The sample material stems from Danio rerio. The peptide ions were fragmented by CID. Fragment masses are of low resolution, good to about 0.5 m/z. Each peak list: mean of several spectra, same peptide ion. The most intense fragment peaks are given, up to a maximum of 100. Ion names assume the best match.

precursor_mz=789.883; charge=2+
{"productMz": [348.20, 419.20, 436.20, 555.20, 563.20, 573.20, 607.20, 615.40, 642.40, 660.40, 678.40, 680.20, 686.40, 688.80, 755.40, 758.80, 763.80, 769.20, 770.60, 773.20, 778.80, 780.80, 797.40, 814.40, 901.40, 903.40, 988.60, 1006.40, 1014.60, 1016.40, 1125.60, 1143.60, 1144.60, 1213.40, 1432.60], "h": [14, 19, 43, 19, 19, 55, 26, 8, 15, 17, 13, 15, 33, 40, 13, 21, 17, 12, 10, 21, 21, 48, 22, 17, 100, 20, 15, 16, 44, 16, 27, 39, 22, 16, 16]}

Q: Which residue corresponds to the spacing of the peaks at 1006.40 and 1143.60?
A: gap=137.20; residue=histidine (H); residue mass=137.06

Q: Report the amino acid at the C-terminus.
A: That is lysine (K).

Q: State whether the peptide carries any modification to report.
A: Yes, report carbamidomethylation on C11.

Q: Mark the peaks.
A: 436.20 -> y_3 +C(cam)EK | 573.20 -> y_4 +H | 686.40 -> y_5 +L | 814.40 -> y_6 +Q | 901.40 -> y_7 +S | 1014.60 -> y_8 +L | 1213.40 -> y_10 +AQ | 607.20 -> y_10 2+ | 688.80 -> y_11 2+ +Y | 678.40 -> b_6 | 1006.40 -> b_9 +SQL | 1143.60 -> b_10 +H | 1432.60 -> b_12 +C(cam)E | 555.20 -> y_4-H2O | 797.40 -> y_6-NH3 | 348.20 -> b_3-H2O | 660.40 -> b_6-H2O | 988.60 -> b_9-H2O | 419.20 -> b_4-H2O or y_3-NH3 | 1125.60 -> b_10-H2O or y_9-NH3 | 780.80 -> precursor-H2O 2+ | 1144.60 -> b_10 iso1

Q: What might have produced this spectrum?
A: TTYAQLSQLHC(cam)EK
Probability: 0.99

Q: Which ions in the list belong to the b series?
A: b6, b9, b10 and b12.

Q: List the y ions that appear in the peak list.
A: y3, y4, y5, y6, y7, y8, y10 and y11.

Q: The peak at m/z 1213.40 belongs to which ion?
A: You are looking at y_10 at m/z 1213.40, which corresponds to the last 10 residues (AQLSQLHCEK), charge 1+.